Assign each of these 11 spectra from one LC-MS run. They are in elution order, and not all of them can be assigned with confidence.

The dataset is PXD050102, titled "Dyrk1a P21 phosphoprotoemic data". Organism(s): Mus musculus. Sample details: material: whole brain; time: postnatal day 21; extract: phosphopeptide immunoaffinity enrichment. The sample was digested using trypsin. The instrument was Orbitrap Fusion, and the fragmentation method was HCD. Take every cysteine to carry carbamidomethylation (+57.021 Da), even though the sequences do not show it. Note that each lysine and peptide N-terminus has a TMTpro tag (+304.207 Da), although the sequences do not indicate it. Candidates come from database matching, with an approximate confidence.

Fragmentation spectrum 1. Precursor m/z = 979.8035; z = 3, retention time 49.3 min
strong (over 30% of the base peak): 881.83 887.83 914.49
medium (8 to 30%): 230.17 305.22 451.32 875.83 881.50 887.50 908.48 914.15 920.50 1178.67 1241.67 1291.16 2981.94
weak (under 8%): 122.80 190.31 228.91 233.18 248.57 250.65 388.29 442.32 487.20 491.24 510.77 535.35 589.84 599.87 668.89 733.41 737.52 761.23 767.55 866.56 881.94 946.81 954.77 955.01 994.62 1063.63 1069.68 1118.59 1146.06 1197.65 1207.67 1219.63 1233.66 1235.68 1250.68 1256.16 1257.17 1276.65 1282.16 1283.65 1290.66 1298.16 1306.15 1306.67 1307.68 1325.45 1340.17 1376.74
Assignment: KEQS(ph)DES(ph)S(ph)EGEKK (prob. 90%)
Formula: C90[13C]28H200N21[15N]8O49P3
Backbone bonds with an ion: 8 of 12
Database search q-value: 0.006
Organism: Mus musculus
Measured neutral mass: 2936.389 Da
Matched peaks:
ion	m/z
y1	451.32
intact tag	305.22
b5-H3PO4	1178.67
y4 2+	535.35
b5-H3PO4 2+	589.84
y2 2+	442.32
b1	737.52
y5 2+	599.87
b2	866.56
b3	994.62
b4-H3PO4	1063.63
b5	1276.65
y4	1069.68

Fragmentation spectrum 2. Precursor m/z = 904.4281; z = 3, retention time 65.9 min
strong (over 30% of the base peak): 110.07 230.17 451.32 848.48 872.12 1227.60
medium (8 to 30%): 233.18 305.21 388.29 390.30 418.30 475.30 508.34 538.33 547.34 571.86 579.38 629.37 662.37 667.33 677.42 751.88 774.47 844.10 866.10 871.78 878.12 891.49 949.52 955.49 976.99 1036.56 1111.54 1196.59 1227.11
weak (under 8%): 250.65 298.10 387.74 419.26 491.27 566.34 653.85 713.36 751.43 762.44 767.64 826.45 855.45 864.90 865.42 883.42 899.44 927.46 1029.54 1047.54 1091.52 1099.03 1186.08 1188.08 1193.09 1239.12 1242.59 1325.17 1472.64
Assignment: NFM(ox)LESS(ph)PAHCSTPGDAGK isolated at M+1 (prob. 75%); NFM(ox)LES(ph)SPAHCSTPGDAGK isolated at M+1 (prob. 20%)
Localization is not certain.
Organism: Mus musculus
Measured neutral mass: 2710.262 Da (M+1 peak)
Matched peaks, assuming the first:
ion	m/z
y6	848.48
H immonium	110.07
y1	451.32
y3	579.38
intact tag	305.21
y2	508.34
b5-CH4SO	891.49
y9	1196.59
b5	955.49
y8	1036.56
y10 2+	667.33
a2	538.33
y7	949.52
b7-H3PO4	1111.54
b1	419.26
y5	751.43
b3	713.36
b4	826.45

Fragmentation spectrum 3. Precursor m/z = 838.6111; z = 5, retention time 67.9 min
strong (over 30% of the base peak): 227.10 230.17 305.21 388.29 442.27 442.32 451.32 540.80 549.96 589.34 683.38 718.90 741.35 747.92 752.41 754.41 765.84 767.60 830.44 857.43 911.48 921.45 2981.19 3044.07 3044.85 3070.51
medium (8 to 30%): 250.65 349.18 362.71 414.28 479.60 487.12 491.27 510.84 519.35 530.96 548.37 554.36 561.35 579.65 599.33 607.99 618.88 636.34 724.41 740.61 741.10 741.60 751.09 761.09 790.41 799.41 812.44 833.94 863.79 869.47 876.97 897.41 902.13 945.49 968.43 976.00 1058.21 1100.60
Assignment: not identified
Measured neutral mass: 4188.019 Da

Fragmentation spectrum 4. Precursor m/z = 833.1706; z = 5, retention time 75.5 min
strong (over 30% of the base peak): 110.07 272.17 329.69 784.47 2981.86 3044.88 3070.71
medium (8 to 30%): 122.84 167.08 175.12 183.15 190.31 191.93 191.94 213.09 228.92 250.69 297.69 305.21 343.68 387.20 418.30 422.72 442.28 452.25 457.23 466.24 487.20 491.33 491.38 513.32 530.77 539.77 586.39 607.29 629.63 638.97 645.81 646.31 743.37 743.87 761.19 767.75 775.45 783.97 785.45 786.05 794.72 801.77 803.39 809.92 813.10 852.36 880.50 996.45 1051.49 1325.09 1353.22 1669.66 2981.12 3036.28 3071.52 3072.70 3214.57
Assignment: M(ox)PHSASFPDVDTTSNYHAQDYGSALSLQDHES(ph)PR isolated at M+1 (prob. 35%); M(ox)PHSASFPDVDTTSNYHAQDYGSALSLQ(deam)DHES(ph)PR (prob. 35%); M(ox)PHSASFPDVDTTSN(deam)YHAQDYGSALSLQDHES(ph)PR (prob. 10%)
Deamidation and a 13C precursor both add about 1 Da.
Organism: Mus musculus
Measured neutral mass: 4160.817 Da (M+1 peak)
Matched peaks, assuming the first:
ion	m/z
y2	272.17
H immonium	110.07
b6-H2O 2+	457.23
b6 2+	466.24
b7-H2O 2+	530.77
b4 2+	387.20
b5 2+	422.72
b3 2+	343.68
b9 2+ isotope	646.31
y5-H3PO4	607.29
b1	452.25
intact tag	305.21
b9 2+	645.81
y1	175.12
b7 2+	539.77
b12 2+	803.39

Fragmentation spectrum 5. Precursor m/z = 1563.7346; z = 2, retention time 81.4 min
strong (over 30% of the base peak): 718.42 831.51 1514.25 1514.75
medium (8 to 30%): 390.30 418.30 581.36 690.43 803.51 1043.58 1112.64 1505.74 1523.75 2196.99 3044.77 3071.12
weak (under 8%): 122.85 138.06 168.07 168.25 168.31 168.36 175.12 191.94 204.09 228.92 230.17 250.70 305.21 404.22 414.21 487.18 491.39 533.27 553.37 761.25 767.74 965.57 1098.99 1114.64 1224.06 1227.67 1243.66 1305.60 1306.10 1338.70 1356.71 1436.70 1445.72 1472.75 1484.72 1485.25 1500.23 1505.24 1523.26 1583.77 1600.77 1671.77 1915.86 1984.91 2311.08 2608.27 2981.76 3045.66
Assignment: IYHLPDAES(ph)DEDEDFKEQTR isolated at M+1 (prob. 99%)
Formula: C120[13C]14H204N29[15N]4O50P
Backbone bonds with an ion: 14 of 19
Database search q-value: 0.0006
Organism: Mus musculus
Measured neutral mass: 3125.455 Da (M+1 peak)
Matched peaks:
ion	m/z
precursor-H3PO4 2+ isotope	1514.75
b3	718.42
precursor-H3PO4 2+	1514.25
b4	831.51
b1	418.30
y6	1112.64
b2	581.36
b6	1043.58
y16-H3PO4	2196.99
a3	690.43
a4	803.51
a1	390.30
y8	1356.71
y14-H3PO4	1984.91
y10	1600.77
y3	404.22
intact tag	305.21
b8	1243.66
y1	175.12
y19-H3PO4 2+ isotope	1306.10
y4	533.27
y7	1227.67
b14-H3PO4	1915.86
y8-H2O	1338.70
y18-H3PO4 2+	1224.06
y5	965.57
a2	553.37
y19-H3PO4 2+	1305.60
b12-H3PO4	1671.77
y10-NH3	1583.77
y16-H3PO4 2+	1098.99
int YHL	414.21

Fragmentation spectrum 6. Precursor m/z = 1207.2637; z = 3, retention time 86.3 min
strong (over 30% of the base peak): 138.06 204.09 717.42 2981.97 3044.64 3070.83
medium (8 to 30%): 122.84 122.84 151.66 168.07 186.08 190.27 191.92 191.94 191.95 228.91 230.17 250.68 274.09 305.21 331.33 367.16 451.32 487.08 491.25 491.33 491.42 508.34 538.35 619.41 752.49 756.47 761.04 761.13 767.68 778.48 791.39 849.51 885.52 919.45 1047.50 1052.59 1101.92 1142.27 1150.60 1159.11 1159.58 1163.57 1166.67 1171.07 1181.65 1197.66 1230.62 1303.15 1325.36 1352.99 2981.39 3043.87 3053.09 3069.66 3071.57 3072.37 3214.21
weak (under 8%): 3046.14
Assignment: DDQQQGASLGTSQDN(deam)SQTSSLIDGQTLSK isolated at M+1 (prob. 40%); DDQQQGASLGTSQDNSQTSSLIDGQTLSK isolated at M+2 (prob. 25%); DDQQQGASLGTSQDNSQ(deam)TSSLIDGQTLSK isolated at M+1 (prob. 10%); DDQQQGASLGTSQ(deam)DNSQTSSLIDGQTLSK isolated at M+1 (prob. 10%)
Deamidation and a 13C precursor both add about 1 Da.
Organism: Mus musculus
Measured neutral mass: 3618.769 Da (M+1 peak)
Matched peaks, assuming the first:
ion	m/z
y1	451.32
y2	538.35
b5	919.45
y4	752.49
y7	1052.59
b4	791.39
b7	1047.50
intact tag	305.21

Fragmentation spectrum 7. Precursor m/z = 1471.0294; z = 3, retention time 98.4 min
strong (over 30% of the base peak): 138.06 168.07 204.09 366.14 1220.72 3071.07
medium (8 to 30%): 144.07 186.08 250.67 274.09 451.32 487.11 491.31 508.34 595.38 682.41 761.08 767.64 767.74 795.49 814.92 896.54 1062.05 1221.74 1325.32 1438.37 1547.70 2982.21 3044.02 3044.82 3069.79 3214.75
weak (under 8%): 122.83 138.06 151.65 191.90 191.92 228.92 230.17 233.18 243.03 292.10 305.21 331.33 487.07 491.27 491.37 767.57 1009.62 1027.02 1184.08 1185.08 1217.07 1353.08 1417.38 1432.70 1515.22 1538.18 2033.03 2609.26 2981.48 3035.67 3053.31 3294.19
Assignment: STSENKEEDM(ox)LSGTEADAGCGLS(ph)DPNLTLSSGK isolated at M+2 (prob. 40%); STSENKEEDM(ox)LS(ph)GTEADAGCGLSDPNLTLSSGK isolated at M+2 (prob. 25%); STSENKEEDM(ox)LSGT(ph)EADAGCGLSDPNLTLSSGK isolated at M+2 (prob. 15%)
Localization is not certain.
Measured neutral mass: 4410.066 Da (M+2 peak)
Matched peaks, assuming the first:
ion	m/z
y9	1220.72
y4	682.41
y5	795.49
y2	508.34
b9 2+	814.92
y6	896.54
y1	451.32
y3	595.38
intact tag	305.21
y7	1009.62

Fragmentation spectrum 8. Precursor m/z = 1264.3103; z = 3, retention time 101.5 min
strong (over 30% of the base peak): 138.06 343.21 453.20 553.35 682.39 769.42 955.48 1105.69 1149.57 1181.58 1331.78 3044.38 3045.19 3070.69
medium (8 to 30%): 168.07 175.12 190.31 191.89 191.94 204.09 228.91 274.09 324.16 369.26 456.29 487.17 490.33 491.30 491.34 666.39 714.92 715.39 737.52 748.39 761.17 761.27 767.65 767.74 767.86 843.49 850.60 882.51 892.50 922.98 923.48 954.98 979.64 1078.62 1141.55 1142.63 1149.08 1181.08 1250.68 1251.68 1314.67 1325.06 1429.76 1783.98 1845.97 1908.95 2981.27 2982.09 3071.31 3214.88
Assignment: KLEGS(ph)PEPPEEPGPNTQGDM(ox)LLSPELPAR isolated at M+1 (prob. 99%)
Formula: C149[13C]14H264N37[15N]4O57PS
Backbone bonds with an ion: 13 of 28
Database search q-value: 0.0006
Organism: Mus musculus
Measured neutral mass: 3789.909 Da (M+1 peak)
Matched peaks:
ion	m/z
y6	682.39
b5-H3PO4	1105.69
y22 2+ isotope	1181.58
b5-H3PO4 2+	553.35
b7-H3PO4	1331.78
y22-CH4SO 2+ isotope	1149.57
y7	769.42
int EPPE	453.20
y3	343.21
y18 2+ isotope	955.48
b7-H3PO4 2+	666.39
y22 2+	1181.08
y18-CH4SO 2+ isotope	923.48
y4	456.29
y22-CH4SO 2+	1149.08
b11-H3PO4 2+	892.50
b7 2+	715.39
b1	737.52
b7	1429.76
b8-H3PO4 2+	714.92
y18 2+	954.98
b2	850.60
y18-CH4SO 2+	922.98
b3	979.64
y12-CH4SO isotope	1251.68
int PEP	324.16
b3 2+	490.33
y12-CH4SO	1250.68
y8	882.51
b11-H3PO4	1783.98
y12	1314.67
y18	1908.95
y10-CH4SO	1078.62
y10	1142.63
y1	175.12
b1 2+	369.26

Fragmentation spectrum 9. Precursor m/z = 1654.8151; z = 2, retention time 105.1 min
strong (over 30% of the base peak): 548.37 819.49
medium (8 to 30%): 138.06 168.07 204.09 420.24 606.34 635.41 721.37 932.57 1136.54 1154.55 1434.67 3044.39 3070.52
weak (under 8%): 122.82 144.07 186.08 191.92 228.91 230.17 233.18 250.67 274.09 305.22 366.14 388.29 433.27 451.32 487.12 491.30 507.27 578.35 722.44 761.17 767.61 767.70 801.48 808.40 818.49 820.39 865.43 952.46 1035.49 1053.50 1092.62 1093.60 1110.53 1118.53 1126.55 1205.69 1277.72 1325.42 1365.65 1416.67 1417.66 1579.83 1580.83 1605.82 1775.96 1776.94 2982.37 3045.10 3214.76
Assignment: DSVDSGSTTPNS(ph)PVSESALCIPSSPK isolated at M+1 (prob. 99%)
Formula: C123[13C]14H226N31[15N]4O54PS
Backbone bonds with an ion: 19 of 25
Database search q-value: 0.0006
Organism: Mus musculus
Measured neutral mass: 3307.616 Da (M+1 peak)
Matched peaks:
ion	m/z
y5	819.49
y2	548.37
b4	721.37
b9	1154.55
y3	635.41
b1	420.24
b9-H2O	1136.54
y6	932.57
b12-H3PO4	1434.67
b3	606.34
y1	451.32
b7	952.46
y5-H2O	801.48
b8	1053.50
b6	865.43
b8-H2O	1035.49
b5	808.40
b2	507.27
b11	1365.65
intact tag	305.22
y4	722.44
y8	1205.69
y12 isotope	1580.83
a3	578.35
y14	1775.96
a9	1126.55
y12	1579.83

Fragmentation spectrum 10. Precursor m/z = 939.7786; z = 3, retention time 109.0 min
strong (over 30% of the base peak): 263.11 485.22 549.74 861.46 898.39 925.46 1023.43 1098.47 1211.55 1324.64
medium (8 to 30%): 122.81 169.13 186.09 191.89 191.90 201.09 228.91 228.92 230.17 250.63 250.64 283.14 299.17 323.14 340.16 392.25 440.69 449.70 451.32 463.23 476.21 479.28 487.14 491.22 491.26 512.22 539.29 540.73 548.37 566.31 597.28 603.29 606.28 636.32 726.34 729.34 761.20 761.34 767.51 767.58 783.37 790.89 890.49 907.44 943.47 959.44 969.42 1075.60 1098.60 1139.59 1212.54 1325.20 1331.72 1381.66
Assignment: SSSCGDAELLGQATLPVGS(ph)PSRPM(ox) (prob. 98%)
Formula: C107[13C]7H191N30[15N]2O44PS2
Backbone bonds with an ion: 14 of 23
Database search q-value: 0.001
Organism: Mus musculus
Measured neutral mass: 2816.314 Da
Specificity: one end was not made by the enzyme
Matched peaks:
ion	m/z
b8	1098.47
y9-H3PO4	925.46
b9	1211.55
y9	1023.43
b6	898.39
b10	1324.64
y2	263.11
y5	603.29
b7	969.42
int AE	201.09
b4	726.34
b3	566.31
b11	1381.66
y9 2+	512.22
y5-CH4SO	539.29
int GQ	186.09
y9-H3PO4 2+	463.23
y9-CH4SO	959.44
y11-H3PO4	1139.59
y7-H3PO4	729.34
b5	783.37
int LGQ	299.17
b1	392.25
b2	479.28

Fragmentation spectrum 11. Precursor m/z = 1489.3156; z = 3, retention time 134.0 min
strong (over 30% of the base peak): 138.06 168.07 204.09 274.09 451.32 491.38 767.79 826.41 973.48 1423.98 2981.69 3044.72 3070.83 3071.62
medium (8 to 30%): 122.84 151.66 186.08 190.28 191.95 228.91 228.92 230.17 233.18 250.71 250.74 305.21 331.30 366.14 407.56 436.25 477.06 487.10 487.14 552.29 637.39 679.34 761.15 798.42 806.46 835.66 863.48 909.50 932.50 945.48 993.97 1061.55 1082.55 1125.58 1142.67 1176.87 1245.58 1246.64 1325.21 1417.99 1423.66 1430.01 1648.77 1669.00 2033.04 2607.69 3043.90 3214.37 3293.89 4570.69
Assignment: MNEFFPVDDNNEGTDADMKEDS(ph)DES(ph)GPEEK isolated at M+2 (prob. 70%); MNEFFPVDDNNEGT(ph)DADMKEDSDES(ph)GPEEK isolated at M+2 (prob. 15%)
Localization is not certain.
Organism: Mus musculus
Measured neutral mass: 4464.925 Da (M+2 peak)
Matched peaks, assuming the first:
ion	m/z
y1	451.32
b5	973.48
b4	826.41
b3	679.34
intact tag	305.21
y5	863.48
y4	806.46
a5	945.48
y7-H3PO4	1061.55
y6-H3PO4	932.50
a4	798.42
b1	436.25